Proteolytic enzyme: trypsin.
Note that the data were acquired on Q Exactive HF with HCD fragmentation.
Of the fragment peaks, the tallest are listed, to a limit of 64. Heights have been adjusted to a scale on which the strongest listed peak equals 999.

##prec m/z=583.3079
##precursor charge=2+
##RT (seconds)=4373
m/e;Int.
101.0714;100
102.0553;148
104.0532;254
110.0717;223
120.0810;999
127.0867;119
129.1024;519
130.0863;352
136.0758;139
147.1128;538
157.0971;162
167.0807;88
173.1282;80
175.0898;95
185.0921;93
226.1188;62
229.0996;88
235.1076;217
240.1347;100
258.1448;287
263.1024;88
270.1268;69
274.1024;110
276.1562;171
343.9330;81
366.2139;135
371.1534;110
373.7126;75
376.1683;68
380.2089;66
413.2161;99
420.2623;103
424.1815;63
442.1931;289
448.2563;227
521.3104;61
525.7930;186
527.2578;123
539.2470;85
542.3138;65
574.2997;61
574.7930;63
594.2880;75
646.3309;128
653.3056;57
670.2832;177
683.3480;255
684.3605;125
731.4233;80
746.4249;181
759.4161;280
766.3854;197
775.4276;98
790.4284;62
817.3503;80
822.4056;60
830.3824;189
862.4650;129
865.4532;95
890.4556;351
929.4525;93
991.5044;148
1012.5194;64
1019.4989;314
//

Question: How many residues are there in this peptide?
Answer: It has 9 residues.

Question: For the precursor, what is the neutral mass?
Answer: From (m/z − 1.00728) × 2 we get 1164.601 Da.

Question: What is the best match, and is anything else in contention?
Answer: DFIRNLMEK, probability 0.99

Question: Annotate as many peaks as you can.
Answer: 147.1128 y1; 276.1562 y2; 790.4284 y6; 525.7930 y8^2+; 263.1024 b2; 646.3309 b5; 759.4161 b6; 380.2089 b6^2+; 890.4556 b7; 1019.4989 b8; 129.1024 y1-H2O; 130.0863 y1-NH3; 258.1448 y2-H2O; 235.1076 a2; 731.4233 a6; 862.4650 a7; 991.5044 a8; 574.2997 precursor-H2O^2+; 574.7930 precursor-NH3^2+; 102.0553 imm E; 104.0532 imm M; 120.0810 imm F